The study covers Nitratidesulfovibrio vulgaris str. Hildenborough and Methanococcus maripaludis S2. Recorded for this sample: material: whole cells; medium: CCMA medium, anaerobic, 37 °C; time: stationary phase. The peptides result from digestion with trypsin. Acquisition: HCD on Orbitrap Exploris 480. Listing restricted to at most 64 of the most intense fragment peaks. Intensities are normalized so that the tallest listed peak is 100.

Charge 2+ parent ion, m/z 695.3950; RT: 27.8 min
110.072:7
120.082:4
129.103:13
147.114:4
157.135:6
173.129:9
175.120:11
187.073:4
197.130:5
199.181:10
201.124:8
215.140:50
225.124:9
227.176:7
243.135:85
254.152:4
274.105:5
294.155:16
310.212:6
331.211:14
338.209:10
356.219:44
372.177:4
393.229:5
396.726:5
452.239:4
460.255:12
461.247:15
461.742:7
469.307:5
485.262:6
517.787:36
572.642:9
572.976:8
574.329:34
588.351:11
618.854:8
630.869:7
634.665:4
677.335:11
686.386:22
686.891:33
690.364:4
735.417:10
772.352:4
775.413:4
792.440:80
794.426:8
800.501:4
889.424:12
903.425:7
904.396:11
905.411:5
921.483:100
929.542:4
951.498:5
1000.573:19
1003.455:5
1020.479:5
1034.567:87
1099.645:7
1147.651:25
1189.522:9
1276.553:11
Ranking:
- ELIIEGFKEGVR 99%
Modifications: none; Precursor mass error: +6.5 ppm; Bonds covered: 10 of 11; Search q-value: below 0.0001; Protein match: Elongation factor 2 (fusA, Q6LXI2); Protein's organism: Methanococcus maripaludis; Observed mass: 1388.775 Da
Annotated peaks: 921.48 [y8]; 1034.57 [y9]; 243.14 [b2]; 792.44 [y7]; 215.14 [a2]; 356.22 [b3]; 517.79 [y9++]; 574.33 [y10++]; 686.89 [parent-H2O++ iso1]; 1147.65 [y10]; 686.39 [parent-H2O++]; 461.25 [y8++]; 331.21 [y3]; 460.26 [y4]; 588.35 [y5]; 175.12 [y1]; 199.18 [int(LI-CO)]; 338.21 [b3-H2O]; 735.42 [y6]; 225.12 [b2-H2O]; 227.18 [int(LI)]; 630.87 [y11++]; 396.73 [y7++]; 469.31 [b4]; 120.08 [imm. F]; 187.07 [int(EG)]; 452.24 [y8-H2O++]; 775.41 [y7-NH3]